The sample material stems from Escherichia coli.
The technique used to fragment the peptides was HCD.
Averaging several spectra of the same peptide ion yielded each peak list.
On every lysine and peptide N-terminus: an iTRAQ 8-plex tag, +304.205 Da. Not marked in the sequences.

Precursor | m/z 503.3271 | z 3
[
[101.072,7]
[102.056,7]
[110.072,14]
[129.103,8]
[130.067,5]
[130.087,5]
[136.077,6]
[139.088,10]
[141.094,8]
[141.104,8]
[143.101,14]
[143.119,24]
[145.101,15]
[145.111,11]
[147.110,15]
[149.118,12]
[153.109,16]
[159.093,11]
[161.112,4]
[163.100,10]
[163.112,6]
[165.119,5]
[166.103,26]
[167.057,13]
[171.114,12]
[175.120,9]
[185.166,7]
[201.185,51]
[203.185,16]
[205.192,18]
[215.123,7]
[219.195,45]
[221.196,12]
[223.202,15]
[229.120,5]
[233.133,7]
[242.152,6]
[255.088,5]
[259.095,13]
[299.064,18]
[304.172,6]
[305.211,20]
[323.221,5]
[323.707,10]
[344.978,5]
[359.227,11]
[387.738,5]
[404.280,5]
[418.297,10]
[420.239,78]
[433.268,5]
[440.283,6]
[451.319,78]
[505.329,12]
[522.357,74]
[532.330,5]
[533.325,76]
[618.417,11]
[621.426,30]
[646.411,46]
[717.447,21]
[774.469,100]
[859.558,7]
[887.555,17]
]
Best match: DLLAGIVAK
Confidence: 99%
PTMs: only the fixed ones
Formula: C55[13C]14H122N16[15N]2O18
Calculated monoisotopic mass: 1506.9595 Da
Backbone bonds with an ion: 8 of 8
Taxon: Escherichia coli
Residues the ladder does not order: none
What each peak is:
[
[101.072,7] [unknown]
[102.056,7] [unknown]
[110.072,14] [unknown]
[129.103,8] [unknown]
[130.067,5] [unknown]
[130.087,5] [unknown]
[136.077,6] [unknown]
[139.088,10] [unknown]
[141.094,8] [unknown]
[141.104,8] [unknown]
[143.101,14] [unknown]
[143.119,24] [internal GI-28]
[145.101,15] [unknown]
[145.111,11] [unknown]
[147.110,15] [unknown]
[149.118,12] [unknown]
[153.109,16] [unknown]
[159.093,11] [unknown]
[161.112,4] [unknown]
[163.100,10] [unknown]
[163.112,6] [unknown]
[165.119,5] [unknown]
[166.103,26] [unknown]
[167.057,13] [unknown]
[171.114,12] [internal GI]
[175.120,9] [unknown]
[185.166,7] [unknown]
[201.185,51] [unknown]
[203.185,16] [unknown]
[205.192,18] [unknown]
[215.123,7] [unknown]
[219.195,45] [unknown]
[221.196,12] [unknown]
[223.202,15] [unknown]
[229.120,5] [unknown]
[233.133,7] [unknown]
[242.152,6] [internal LAG]
[255.088,5] [unknown]
[259.095,13] [unknown]
[299.064,18] [unknown]
[304.172,6] [unknown]
[305.211,20] [intact tag]
[323.221,5] [unknown]
[323.707,10] [unknown]
[344.978,5] [unknown]
[359.227,11] [unknown]
[387.738,5] [unknown]
[404.280,5] [unknown]
[418.297,10] [unknown]
[420.239,78] [b1]
[433.268,5] [unknown]
[440.283,6] [unknown]
[451.319,78] [y1]
[505.329,12] [a2]
[522.357,74] [y2]
[532.330,5] [unknown]
[533.325,76] [b2]
[618.417,11] [a3]
[621.426,30] [y3]
[646.411,46] [b3]
[717.447,21] [b4]
[774.469,100] [b5]
[859.558,7] [a6]
[887.555,17] [b6]
]